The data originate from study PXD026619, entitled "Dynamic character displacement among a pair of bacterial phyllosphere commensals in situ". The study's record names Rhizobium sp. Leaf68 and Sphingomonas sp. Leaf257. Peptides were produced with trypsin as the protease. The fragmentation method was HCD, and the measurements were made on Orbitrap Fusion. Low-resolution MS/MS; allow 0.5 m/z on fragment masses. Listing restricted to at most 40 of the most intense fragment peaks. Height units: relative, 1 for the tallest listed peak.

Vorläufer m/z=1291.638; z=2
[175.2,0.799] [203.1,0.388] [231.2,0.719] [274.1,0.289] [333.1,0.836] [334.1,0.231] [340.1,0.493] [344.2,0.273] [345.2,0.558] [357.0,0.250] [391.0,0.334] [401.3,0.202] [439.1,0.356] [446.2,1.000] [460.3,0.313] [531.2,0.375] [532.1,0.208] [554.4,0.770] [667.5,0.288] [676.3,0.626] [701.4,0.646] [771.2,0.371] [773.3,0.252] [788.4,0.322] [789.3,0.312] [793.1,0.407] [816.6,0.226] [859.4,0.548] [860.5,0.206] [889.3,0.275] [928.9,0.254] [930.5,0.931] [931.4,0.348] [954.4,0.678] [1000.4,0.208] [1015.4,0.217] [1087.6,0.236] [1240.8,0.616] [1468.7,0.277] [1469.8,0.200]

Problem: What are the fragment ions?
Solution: 175.2: y1+ +R, 274.1: y2+ +V, 345.2: y3+ +A, 460.3: y4+ +D, 531.2: y5+ +A, 701.4: y7+ +GL, 788.4: y8+ +S, 859.4: y9+ +A, 930.5: y10+ +A, 1240.8: y14+, 1468.7: y16+ +DL, 954.4: y20++, 231.2: b2+ +MV, 344.2: b3+ +I, 676.3: b6+ +C[Carbamidomethyl]GD, 773.3: b7+ +P, 1015.4: b9+ +NQ, 203.1: a2+, 860.5: y9+ M+1, 931.4: y10+ M+1, 1469.8: y16+ M+1

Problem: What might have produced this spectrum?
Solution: MVIC[Carbamidomethyl]GDPNQVDLPGGVAASGLADAVR
P(correct): 99%